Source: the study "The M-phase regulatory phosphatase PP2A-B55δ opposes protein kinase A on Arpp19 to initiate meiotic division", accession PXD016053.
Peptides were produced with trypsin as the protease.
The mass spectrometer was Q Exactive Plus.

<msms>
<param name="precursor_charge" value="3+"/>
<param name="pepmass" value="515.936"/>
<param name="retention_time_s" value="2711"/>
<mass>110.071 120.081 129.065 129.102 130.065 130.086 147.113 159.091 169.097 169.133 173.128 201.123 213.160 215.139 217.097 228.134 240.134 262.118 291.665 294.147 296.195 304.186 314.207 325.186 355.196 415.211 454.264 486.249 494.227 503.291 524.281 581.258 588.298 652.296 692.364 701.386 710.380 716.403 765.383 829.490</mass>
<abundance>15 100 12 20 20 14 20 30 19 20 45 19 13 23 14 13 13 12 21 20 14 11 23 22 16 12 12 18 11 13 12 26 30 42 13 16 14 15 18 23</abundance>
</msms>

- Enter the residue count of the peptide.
  15 residues in total.

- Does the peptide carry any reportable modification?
  Yes, the peptide is modified: oxidation on M14.

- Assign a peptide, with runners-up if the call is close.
  VSAPVQQALASAEM[+15.9949]K
ID confidence: 99%

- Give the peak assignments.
  y1 at 147.11, y2 at 294.15, y4 at 494.23, y5 at 581.26, y6 at 652.30, y7 at 765.38, b4 at 355.20, b5 at 454.26, b7 at 710.38, y1-H2O at 129.10, y1-NH3 at 130.09, y6-CH4SO at 588.30, b2-H2O at 169.10, b3-H2O at 240.13, b7-H2O at 692.36, PVQ internal at 325.19, PVQQA internal at 524.28
Likely co-fragmented peptide: TVLNVLQSR/2 at m/z 515.31, with b2 at 201.12, b3 at 314.21, y4 at 503.29, y6 at 716.40, y7 at 829.49